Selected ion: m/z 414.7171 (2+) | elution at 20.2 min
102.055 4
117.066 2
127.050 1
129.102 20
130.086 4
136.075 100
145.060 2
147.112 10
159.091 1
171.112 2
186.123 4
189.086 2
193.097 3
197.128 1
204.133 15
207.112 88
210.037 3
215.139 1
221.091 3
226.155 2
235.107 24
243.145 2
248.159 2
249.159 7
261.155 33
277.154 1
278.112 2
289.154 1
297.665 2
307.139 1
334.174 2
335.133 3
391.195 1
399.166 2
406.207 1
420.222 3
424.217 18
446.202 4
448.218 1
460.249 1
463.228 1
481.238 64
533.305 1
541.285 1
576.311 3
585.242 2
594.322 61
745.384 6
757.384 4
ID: YAKMSTK
Posterior probability: 0.35
Also possible: FSSVFNK (prob. 0.05)
Different peptides fit this precursor.
What each peak is (best match):
| m/z | ion |
|---|---|
| 129.102 | y1-H2O |
| 130.086 | y1-NH3 |
| 136.075 | imm Y |
| 147.112 | y1 |
| 189.086 | internal ST |
| 207.112 | a2 |
| 235.107 | b2 |
| 248.159 | y2 |
| 289.154 | y5-NH3²⁺ |
| 297.665 | y5²⁺ |
| 406.207 | prec-NH3²⁺ |
| 448.218 | y4-H2O |
| 576.311 | y5-H2O |
| 594.322 | y5 |

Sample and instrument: Source species: Actinia fragacea. Peptides were produced with trypsin as the protease. Measurements were performed with Q Exactive HF as the instrument.